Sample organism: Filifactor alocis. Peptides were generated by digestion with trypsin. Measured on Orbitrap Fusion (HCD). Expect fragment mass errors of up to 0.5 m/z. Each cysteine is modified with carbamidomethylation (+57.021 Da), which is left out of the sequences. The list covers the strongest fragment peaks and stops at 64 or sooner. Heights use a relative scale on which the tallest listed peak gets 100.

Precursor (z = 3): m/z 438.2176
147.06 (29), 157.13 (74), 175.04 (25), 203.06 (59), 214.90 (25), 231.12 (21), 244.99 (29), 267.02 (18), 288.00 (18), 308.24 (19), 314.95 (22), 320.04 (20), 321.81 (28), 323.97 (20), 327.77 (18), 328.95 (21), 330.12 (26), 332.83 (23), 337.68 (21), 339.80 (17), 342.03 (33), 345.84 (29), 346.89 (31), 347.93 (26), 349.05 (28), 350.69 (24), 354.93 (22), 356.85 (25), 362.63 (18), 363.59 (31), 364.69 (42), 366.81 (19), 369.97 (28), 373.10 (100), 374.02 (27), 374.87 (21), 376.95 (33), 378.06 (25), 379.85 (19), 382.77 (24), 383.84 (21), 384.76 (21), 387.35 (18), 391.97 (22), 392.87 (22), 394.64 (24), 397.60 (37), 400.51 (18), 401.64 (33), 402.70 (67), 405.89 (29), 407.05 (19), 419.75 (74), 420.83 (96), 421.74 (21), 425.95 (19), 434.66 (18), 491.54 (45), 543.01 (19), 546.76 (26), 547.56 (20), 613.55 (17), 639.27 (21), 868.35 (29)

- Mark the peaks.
  147.06 = y(1) +K, 373.10 = y(3) +PE, 639.27 = y(5) +HE, 320.04 = y(5)²⁺, 868.35 = y(7) +TK, 434.66 = y(7)²⁺, 491.54 = y(8)²⁺ +I, 613.55 = y(10)²⁺ +DE, 203.06 = b(2) +SD, 337.68 = b(6)²⁺, 346.89 = b(9)³⁺ +HEP, 175.04 = a(2), 374.02 = y(3) isotope

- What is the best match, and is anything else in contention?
  SDEITKHEPEK
Probability correct: 99%